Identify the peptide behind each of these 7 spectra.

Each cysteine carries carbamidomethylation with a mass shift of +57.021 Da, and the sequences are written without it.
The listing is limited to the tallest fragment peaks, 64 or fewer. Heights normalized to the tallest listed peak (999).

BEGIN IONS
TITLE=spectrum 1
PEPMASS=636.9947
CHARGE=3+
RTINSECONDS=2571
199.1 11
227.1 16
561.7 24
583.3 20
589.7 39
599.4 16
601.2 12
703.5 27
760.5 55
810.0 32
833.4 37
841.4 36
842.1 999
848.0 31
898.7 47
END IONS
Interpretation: IIYNNLGIDEGAWM(ox)KR
Est. probability: 0.90
Organism: Mus musculus | Order not shown by the fragments: Y3-L6, G7-R16
Peak identities: y10(2+) (589.7), y14(2+) (842.1), y15(2+) (898.7)

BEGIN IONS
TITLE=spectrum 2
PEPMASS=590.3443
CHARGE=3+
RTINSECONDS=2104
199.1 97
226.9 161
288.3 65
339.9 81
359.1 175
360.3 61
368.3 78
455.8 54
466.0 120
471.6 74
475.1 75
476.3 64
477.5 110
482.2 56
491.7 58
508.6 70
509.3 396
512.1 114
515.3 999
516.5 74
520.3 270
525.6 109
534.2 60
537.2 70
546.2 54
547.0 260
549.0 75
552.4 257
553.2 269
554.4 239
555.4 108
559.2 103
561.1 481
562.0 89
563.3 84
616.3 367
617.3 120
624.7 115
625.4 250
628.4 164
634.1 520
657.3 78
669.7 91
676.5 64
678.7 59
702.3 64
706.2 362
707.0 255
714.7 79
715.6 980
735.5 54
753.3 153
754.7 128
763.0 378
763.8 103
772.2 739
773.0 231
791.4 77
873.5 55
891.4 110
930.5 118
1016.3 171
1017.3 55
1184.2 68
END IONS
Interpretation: LLIYKASNLHTGVPSR
Est. probability: 0.99
Organism: Mus musculus | Order not shown by the fragments: K5-A6, S7-L9, G12-V13, S15-R16
Peak identities: a2 (199.1), b2 (226.9), y3 (359.1), y3 isotope (360.3), y13(3+) (477.5), b9(2+) (508.6), y5 (515.3), y10(2+) (534.2), y6 (616.3), y6 isotope (617.3), y12(2+) (634.1), b6 (702.3), b13(2+) (706.2), y13(2+) (715.6), y7 (753.3), b14(2+) (754.7), y14-18(2+) (763.0), y14(2+) (772.2)

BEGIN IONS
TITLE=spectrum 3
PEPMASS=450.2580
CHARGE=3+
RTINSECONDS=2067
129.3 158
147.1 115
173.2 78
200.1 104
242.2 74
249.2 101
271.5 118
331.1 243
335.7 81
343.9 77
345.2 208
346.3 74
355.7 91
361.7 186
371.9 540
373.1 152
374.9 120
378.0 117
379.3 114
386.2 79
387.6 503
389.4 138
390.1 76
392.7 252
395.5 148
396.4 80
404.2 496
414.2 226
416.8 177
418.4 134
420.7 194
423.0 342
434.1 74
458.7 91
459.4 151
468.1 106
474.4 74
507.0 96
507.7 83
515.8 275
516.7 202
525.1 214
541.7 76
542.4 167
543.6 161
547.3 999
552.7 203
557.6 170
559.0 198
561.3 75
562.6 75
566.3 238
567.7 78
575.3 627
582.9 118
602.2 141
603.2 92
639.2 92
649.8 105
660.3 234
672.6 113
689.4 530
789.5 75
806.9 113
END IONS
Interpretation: AKTIQM(ox)LTEAVK
Est. probability: 0.99
Organism: Mus musculus | Order not shown by the fragments: A1-K2, T8-V11
Peak identities: y1 (147.1), b2 (200.1), b6(2+) (345.2), y7(2+) (404.2), b4 (414.2), y9(2+) (525.1), b5 (542.4), y5 (547.3), y10(2+) (575.3), b11(2+) (602.2), b6 (689.4), y7-18 (789.5)

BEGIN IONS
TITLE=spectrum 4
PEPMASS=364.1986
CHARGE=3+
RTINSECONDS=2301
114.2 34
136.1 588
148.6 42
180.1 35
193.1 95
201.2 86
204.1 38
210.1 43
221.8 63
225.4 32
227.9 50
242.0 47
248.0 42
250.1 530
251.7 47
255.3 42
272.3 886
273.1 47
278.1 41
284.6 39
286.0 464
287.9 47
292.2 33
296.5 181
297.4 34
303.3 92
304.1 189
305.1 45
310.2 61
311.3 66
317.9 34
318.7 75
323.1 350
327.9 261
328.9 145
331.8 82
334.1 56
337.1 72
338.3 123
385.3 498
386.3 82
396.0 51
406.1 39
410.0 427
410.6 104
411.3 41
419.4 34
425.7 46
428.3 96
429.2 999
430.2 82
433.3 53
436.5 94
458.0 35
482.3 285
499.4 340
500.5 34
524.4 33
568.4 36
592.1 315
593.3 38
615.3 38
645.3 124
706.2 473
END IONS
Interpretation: M(ox)APLYNLPR
Est. probability: 0.95
Order not shown by the fragments: M1-L4, P8-R9
Peak identities: Imm-Y (136.1), y3(2+) (193.1), b2-18 (201.2), y4(2+) (250.1), y2 (272.3), b5(2+) (296.5), y5(2+) (331.8), y3 (385.3), y3 isotope (386.3), b7(2+) (410.0), b4 (429.2), b4 isotope (430.2), y4-17 (482.3), y4 (499.4), y4 isotope (500.5), b5 (592.1), b5 isotope (593.3), y5-17 (645.3), b6 (706.2)

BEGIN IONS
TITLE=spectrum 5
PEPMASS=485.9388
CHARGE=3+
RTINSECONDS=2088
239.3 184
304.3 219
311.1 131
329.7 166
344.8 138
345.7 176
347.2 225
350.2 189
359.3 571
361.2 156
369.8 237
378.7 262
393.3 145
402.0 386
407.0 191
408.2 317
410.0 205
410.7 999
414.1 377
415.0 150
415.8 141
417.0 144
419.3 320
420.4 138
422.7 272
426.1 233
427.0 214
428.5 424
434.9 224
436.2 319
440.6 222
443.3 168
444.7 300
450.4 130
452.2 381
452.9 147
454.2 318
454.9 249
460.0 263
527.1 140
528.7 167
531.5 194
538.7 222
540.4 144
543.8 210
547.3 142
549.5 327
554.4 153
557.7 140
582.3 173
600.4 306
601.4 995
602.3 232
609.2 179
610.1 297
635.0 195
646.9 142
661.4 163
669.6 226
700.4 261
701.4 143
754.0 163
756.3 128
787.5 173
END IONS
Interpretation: THKSQSSVLEAIR
Est. probability: 0.99
Organism: Mus musculus | Order not shown by the fragments: T1-H2, K3-S4, L9-E10, A11-R13
Peak identities: b2 (239.3), y3 (359.3), b7(2+) (378.7), b8(2+) (428.5), b4-18 (436.2), b4 (454.2), b10(2+) (549.5), b5 (582.3), y5 (601.4), y5 isotope (602.3), y6 (700.4), y6 isotope (701.4), b7 (756.3), y7 (787.5)

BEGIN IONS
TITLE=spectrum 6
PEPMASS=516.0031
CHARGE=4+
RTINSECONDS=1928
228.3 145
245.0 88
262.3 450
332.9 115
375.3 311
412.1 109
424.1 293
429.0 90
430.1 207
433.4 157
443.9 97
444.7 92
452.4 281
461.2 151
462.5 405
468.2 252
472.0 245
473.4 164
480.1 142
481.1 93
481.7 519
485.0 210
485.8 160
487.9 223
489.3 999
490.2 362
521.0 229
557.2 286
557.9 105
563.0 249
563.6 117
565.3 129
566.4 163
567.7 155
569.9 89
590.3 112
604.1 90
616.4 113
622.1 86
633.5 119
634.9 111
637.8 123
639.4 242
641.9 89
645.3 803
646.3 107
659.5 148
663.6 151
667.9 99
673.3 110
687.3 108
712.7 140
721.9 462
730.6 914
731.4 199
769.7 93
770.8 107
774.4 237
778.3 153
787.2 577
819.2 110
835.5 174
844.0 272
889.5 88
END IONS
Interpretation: KAIMHHEGHMDDGLNLSR
Est. probability: 0.99
Organism: Mus musculus | Order not shown by the fragments: A2-M10, S17-R18
Peak identities: y2 (262.3), y3 (375.3), y4 (489.3), y4 isotope (490.2), y17(3+) (645.3), y6 (659.5), b13(2+) (730.6), y7 (774.4), b14(2+) (787.2), b15(2+) (844.0), y8 (889.5)

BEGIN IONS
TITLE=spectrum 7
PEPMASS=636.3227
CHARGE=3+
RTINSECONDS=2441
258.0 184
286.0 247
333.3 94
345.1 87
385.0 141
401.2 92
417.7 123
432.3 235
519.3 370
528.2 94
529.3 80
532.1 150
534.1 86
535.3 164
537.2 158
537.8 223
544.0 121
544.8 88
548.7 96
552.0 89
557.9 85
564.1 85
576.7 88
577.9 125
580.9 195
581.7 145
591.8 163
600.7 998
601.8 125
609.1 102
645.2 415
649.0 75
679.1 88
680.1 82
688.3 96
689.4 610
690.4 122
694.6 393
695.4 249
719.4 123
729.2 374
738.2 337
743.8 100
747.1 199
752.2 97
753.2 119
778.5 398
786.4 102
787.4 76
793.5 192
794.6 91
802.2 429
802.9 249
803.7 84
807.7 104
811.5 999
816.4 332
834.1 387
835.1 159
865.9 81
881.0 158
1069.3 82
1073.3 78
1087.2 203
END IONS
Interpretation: DIQM(ox)TQTPSSLAVSVGEK
Est. probability: 0.90
Organism: Mus musculus | Order not shown by the fragments: D1-T7, P8-S10, G16-E17
Peak identities: y3 (333.3), y4 (432.3), y5 (519.3), y11(2+) (537.2), b11-18(2+) (600.7), b12(2+) (645.2), y7 (689.4), y7 isotope (690.4), b13(2+) (694.6), b14(2+) (738.2), y8 (802.2), b16(2+) or b7-18 (816.4), b7 (834.1), b7 isotope (835.1), b17(2+) (881.0), y11 (1073.3)

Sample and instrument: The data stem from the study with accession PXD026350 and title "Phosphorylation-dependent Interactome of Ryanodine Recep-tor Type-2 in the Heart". The sample material stems from Mus musculus. The sample: material: heart ventricle lysate. Proteolysis was carried out with trypsin. Measured on LTQ Orbitrap Discovery (CID). Fragment masses are of low resolution, good to about 0.5 m/z.